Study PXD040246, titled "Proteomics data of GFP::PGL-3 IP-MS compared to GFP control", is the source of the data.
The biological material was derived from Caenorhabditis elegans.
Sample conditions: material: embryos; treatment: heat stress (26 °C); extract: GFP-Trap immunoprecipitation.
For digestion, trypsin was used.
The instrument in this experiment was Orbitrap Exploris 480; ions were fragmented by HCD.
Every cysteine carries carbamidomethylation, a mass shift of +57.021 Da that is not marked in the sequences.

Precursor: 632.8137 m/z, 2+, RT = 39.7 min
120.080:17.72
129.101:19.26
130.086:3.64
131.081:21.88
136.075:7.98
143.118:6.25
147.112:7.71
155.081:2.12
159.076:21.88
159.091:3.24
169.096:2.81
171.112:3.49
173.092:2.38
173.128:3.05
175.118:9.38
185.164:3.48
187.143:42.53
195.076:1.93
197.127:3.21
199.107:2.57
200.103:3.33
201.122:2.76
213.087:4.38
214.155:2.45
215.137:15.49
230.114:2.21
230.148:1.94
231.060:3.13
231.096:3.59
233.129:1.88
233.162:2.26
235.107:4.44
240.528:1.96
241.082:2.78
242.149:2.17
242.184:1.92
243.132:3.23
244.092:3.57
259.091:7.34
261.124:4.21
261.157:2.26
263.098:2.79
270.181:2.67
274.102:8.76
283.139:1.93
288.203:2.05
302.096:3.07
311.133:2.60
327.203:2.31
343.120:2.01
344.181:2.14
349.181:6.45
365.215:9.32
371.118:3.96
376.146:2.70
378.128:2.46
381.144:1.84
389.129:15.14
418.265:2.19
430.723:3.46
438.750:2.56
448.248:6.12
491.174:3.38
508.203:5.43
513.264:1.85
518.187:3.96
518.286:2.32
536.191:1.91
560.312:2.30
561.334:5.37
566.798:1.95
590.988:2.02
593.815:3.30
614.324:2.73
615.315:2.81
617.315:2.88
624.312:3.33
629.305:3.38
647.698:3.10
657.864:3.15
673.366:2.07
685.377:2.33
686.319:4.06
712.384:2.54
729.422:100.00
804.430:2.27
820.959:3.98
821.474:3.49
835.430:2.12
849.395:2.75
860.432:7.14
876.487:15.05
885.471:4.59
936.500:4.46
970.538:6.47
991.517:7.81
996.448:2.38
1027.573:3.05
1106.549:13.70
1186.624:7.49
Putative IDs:
1. SADDFPALVSSR: 99%
Molecular formula: C54H85N15O20; Theoretical neutral mass: 1263.6095 Da; Species: Caenorhabditis elegans; Residues whose order the peaks leave open: S1-A2, P6-A7
Peak labels: 175.118 -> y(1); 349.181 -> y(3); 448.248 -> y(4); 561.334 -> y(5); 729.422 -> y(7); 365.215 -> y(7) 2+; 876.487 -> y(8); 438.750 -> y(8) 2+; 991.517 -> y(9); 1106.549 -> y(10); 159.076 -> b(2); 274.102 -> b(3); 389.129 -> b(4); 536.191 -> b(5); 371.118 -> b(4)-H2O; 518.187 -> b(5)-H2O; 131.081 -> a(2); 508.203 -> a(5); 169.096 -> PA internal; 231.060 -> DD internal; 302.096 -> ADD internal; 378.128 -> DDF internal; 120.080 -> immonium F